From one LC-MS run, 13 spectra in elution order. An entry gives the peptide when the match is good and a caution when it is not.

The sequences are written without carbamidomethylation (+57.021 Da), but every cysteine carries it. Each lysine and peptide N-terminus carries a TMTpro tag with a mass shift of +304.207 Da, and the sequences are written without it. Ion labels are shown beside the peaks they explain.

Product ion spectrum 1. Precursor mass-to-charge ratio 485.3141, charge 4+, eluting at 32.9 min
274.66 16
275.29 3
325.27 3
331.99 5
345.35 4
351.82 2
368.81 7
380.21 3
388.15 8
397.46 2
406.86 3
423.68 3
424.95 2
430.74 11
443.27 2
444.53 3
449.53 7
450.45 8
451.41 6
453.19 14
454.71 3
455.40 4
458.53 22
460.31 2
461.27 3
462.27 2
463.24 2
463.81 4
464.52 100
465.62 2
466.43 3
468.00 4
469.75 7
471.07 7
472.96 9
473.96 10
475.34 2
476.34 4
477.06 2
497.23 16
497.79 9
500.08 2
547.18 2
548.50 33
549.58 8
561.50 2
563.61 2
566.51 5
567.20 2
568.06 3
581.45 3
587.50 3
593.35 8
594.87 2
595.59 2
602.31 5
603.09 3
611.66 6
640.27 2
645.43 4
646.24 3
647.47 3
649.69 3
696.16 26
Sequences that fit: none found
Measured neutral mass: 1937.227 Da

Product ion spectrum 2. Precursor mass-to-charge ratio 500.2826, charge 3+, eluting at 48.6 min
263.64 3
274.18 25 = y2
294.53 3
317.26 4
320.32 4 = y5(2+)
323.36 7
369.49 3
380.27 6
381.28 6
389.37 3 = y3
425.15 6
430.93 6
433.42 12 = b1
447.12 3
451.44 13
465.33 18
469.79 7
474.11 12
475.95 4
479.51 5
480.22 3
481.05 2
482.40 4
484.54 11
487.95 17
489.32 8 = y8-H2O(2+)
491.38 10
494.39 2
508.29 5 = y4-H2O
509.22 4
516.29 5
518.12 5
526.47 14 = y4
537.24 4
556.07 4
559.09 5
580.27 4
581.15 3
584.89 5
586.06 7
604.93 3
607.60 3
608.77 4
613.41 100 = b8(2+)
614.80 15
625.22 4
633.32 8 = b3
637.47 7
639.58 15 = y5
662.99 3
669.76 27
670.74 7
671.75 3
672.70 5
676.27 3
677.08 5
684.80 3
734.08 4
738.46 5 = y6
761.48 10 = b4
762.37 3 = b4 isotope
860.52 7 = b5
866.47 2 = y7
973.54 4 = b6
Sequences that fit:
#1 QAEQVLHDVR, 0.99
PTMs: only the fixed ones | Precursor mass error: +2.4 ppm | Explained intensity: 43% | Protein's organism: Mus musculus | Measured neutral mass: 1497.826 Da | Termini: one end was not made by the enzyme

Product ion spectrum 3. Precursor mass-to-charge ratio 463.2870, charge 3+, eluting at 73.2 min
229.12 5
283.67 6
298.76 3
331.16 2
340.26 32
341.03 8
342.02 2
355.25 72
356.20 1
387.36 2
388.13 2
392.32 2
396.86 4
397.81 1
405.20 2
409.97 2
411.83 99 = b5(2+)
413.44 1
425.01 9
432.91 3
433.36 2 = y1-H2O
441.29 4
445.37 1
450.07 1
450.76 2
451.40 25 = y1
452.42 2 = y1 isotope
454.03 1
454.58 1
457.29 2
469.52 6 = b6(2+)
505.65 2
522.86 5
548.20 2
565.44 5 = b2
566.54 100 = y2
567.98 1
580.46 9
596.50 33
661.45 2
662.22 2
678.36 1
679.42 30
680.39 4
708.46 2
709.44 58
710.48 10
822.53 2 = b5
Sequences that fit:
#1 LFISGDK, 0.45
Measured neutral mass: 1386.839 Da

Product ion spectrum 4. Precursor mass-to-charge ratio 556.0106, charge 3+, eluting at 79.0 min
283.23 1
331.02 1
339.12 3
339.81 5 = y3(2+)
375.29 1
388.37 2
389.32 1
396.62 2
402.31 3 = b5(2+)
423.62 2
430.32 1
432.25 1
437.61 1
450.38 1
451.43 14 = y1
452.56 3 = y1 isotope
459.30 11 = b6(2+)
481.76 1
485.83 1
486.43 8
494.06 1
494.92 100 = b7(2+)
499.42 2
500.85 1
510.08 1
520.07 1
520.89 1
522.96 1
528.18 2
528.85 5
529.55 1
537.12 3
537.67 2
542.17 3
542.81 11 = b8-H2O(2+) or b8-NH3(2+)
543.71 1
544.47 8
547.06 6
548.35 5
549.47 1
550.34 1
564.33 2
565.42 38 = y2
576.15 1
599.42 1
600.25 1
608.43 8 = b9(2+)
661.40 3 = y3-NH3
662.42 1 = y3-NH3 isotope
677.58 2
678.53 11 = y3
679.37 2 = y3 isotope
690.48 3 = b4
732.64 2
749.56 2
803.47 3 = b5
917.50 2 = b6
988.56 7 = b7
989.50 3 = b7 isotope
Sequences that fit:
#1 ASINLNAINK, 0.99
PTMs: only the fixed ones | Precursor mass error: +1.8 ppm | Explained intensity: 72% | Measured neutral mass: 1665.010 Da | Termini: one end was not made by the enzyme

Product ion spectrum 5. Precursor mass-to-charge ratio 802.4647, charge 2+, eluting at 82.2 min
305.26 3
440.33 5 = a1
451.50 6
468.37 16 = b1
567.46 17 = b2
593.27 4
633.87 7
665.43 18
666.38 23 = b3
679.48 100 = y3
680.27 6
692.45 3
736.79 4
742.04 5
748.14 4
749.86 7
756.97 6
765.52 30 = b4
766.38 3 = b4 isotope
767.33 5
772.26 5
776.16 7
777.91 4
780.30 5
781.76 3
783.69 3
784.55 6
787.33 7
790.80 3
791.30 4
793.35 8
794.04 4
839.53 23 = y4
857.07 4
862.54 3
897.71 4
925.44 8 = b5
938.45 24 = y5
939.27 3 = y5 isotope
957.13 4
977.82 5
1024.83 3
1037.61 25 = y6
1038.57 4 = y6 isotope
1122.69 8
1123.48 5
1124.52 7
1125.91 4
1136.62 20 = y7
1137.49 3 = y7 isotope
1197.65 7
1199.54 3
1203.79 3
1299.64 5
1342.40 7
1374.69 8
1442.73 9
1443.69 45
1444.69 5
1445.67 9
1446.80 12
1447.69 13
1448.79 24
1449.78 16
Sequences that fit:
#1 YVVVCKPM, 0.95
PTMs: only the fixed ones | Precursor mass error: +1.6 ppm | Explained intensity: 47% | Protein's organism: Mus musculus | Measured neutral mass: 1602.915 Da | Termini: one end was not made by the enzyme

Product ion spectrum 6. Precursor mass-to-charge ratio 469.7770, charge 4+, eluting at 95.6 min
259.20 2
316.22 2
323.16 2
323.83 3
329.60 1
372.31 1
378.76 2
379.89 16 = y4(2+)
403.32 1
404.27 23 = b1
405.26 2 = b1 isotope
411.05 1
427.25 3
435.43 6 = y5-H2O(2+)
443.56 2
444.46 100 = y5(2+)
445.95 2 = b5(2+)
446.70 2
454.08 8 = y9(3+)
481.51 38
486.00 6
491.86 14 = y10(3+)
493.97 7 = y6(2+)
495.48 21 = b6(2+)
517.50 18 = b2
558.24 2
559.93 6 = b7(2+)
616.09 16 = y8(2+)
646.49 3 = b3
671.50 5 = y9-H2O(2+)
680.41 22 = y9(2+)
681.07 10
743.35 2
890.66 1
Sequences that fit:
#1 VLED(-18.01)FVEIHGK, 0.85
PTMs: dehydration on D4 | Precursor mass error: +2.0 ppm | Explained intensity: 77% | Protein's organism: Mus musculus | Measured neutral mass: 1875.079 Da

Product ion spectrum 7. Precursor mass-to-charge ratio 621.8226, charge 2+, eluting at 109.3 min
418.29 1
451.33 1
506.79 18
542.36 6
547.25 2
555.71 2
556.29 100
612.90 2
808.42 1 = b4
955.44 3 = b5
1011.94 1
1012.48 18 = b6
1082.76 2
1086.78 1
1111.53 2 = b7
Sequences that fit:
#1 VCEDFGVI, 0.90
PTMs: only the fixed ones | Precursor mass error: +1.6 ppm | Explained intensity: 15% | Measured neutral mass: 1241.631 Da | Termini: one end was not made by the enzyme

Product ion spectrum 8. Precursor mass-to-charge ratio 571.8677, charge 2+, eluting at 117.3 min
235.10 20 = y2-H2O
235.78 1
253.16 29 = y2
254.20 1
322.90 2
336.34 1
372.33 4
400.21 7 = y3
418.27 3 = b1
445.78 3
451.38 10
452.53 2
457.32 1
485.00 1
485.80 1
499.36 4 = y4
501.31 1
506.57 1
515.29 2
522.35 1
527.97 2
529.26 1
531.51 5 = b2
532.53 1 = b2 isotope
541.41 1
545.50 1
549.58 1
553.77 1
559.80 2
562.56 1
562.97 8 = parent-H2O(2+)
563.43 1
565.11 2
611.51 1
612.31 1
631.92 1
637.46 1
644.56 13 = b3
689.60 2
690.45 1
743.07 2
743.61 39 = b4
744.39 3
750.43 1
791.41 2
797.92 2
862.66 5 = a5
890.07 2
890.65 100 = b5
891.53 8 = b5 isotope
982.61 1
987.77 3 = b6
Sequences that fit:
#1 LLIVFPH, 0.99
PTMs: only the fixed ones | Precursor mass error: +2.1 ppm | Explained intensity: 78% | Protein's organism: Mus musculus | Measured neutral mass: 1141.721 Da | Termini: one end was not made by the enzyme

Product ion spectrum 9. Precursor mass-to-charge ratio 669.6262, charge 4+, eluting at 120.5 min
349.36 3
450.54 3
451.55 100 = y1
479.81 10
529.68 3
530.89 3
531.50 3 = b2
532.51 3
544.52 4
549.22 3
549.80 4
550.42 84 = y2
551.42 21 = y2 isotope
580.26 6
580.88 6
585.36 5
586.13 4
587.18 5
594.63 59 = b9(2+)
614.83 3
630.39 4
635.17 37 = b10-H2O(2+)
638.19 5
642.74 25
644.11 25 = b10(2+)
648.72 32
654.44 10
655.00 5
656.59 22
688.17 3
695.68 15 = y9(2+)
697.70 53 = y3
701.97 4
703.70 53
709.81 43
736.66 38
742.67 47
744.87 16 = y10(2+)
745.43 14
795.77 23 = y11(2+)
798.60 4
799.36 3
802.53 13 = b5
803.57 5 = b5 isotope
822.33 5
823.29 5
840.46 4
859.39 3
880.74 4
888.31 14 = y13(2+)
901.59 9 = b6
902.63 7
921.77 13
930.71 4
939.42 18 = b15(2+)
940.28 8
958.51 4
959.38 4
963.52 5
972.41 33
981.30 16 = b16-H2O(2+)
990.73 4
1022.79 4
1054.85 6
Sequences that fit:
#1 ILVGDVGQTVDDPYTTFVK, 0.99
PTMs: only the fixed ones | Precursor mass error: +1.6 ppm | Explained intensity: 51% | Protein's organism: Mus musculus | Measured neutral mass: 2674.476 Da | Termini: one end was not made by the enzyme

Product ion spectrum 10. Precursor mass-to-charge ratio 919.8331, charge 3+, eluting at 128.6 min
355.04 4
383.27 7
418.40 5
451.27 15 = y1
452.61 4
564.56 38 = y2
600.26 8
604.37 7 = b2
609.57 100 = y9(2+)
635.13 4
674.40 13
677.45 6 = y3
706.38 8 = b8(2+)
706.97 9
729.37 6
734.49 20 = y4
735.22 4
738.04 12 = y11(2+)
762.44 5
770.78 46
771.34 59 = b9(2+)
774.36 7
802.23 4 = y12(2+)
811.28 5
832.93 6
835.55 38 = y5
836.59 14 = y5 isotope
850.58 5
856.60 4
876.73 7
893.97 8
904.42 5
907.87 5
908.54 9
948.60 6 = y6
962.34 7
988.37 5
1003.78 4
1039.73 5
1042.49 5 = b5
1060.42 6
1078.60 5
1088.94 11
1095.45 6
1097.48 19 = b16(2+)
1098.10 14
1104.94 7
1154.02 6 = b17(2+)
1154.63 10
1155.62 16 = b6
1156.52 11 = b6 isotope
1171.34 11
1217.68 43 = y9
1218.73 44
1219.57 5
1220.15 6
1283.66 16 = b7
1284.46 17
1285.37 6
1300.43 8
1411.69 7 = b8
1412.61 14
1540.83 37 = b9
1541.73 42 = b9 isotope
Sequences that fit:
#1 LWYCDLQQEPN(+0.98)GITGILK, 0.95
PTMs: deamidation on N11 | Precursor mass error: +2.5 ppm | Explained intensity: 59% | Protein's organism: Mus musculus | Measured neutral mass: 2756.477 Da

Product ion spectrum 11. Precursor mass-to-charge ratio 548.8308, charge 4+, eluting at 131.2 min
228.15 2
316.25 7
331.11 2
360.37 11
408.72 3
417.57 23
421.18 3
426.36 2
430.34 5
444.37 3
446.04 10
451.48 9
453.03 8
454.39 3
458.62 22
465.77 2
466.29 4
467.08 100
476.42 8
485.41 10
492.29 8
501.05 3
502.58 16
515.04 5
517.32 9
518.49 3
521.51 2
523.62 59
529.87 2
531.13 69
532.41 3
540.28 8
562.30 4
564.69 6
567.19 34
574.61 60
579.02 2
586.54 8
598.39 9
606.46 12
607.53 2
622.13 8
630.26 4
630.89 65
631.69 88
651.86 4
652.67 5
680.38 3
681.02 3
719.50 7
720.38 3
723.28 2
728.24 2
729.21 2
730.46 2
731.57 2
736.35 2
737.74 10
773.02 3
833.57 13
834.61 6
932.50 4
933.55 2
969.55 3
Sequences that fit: no reliable match
Measured neutral mass: 2191.294 Da

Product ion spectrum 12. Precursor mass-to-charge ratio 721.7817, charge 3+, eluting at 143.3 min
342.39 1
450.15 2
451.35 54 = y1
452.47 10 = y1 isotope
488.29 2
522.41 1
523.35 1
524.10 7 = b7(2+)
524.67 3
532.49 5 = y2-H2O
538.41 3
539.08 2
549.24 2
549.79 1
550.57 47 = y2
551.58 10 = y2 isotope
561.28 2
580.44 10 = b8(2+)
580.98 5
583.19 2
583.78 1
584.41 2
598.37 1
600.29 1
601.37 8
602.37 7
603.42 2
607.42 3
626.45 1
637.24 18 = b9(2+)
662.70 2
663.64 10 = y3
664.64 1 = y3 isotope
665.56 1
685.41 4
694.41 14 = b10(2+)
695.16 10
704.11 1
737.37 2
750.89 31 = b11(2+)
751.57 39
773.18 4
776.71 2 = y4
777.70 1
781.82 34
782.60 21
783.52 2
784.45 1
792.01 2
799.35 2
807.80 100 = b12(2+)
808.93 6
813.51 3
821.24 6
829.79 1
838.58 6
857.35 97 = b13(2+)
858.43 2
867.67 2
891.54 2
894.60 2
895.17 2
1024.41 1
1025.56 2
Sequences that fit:
#1 AVVNTQELLDLLVK, 0.90
PTMs: only the fixed ones | Precursor mass error: +2.8 ppm | Explained intensity: 66% | Protein's organism: Mus musculus | Measured neutral mass: 2162.323 Da | Termini: one end was not made by the enzyme

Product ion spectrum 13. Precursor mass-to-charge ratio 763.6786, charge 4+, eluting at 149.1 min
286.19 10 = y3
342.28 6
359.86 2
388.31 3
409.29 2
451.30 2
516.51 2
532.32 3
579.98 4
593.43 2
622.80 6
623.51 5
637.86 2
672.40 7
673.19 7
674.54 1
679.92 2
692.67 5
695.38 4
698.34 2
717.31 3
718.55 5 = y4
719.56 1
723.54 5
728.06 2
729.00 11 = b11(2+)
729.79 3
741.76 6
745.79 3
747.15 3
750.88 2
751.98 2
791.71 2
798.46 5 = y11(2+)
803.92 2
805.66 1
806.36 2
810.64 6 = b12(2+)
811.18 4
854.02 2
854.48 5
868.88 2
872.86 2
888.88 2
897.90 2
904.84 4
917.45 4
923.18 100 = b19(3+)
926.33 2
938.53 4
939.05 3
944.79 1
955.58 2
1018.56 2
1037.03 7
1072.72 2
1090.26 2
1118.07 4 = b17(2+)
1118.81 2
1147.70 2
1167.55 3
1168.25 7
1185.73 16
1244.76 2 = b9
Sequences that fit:
#1 VSVEQIANVVLYSSDYYVKPVA, 0.90
PTMs: only the fixed ones | Precursor mass error: +0.9 ppm | Explained intensity: 44% | Protein's organism: Mus musculus | Measured neutral mass: 3050.685 Da | Termini: one end was not made by the enzyme

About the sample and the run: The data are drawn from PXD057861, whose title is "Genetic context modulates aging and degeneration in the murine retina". Organism(s): Mus musculus. Conditions of this sample: material: retina; mixed conditions: nine mouse strains at 4, 12 and 18 months, both sexes, plus pooled carrier channel. The protease here was trypsin. Setup: Orbitrap Eclipse, CID. The fragment scans are low resolution (about ±0.5 m/z).